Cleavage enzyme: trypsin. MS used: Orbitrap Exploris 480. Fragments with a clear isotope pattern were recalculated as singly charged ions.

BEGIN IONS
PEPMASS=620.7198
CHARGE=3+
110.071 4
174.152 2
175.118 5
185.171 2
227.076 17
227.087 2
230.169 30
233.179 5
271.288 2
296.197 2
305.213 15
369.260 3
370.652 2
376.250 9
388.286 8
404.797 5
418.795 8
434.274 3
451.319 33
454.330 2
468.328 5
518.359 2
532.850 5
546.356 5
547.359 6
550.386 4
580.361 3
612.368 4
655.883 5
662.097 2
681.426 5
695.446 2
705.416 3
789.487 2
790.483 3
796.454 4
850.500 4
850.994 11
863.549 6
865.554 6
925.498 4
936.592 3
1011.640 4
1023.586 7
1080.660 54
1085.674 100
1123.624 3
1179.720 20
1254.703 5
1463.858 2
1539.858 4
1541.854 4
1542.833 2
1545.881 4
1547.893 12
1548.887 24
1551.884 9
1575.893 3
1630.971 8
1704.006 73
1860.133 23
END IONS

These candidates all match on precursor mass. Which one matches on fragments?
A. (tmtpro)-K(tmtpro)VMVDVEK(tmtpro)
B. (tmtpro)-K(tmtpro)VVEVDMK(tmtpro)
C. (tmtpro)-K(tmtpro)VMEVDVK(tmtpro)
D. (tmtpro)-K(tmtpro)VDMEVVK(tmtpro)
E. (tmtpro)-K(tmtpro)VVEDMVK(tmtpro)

E, which is (tmtpro)-K(tmtpro)VVEDMVK(tmtpro).

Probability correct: 99%
Labelled peaks: y1 451.319, y2 550.386, y3 681.426, y4 796.454, y5 925.498, y7 1123.624, b1 2+ 369.260, b2 2+ 418.795, b3 2+ 468.328, b4 2+ 532.850, b5 1179.720, b6 2+ 655.883, b7 2+ 705.416, precursor 1860.133, intact tag 305.213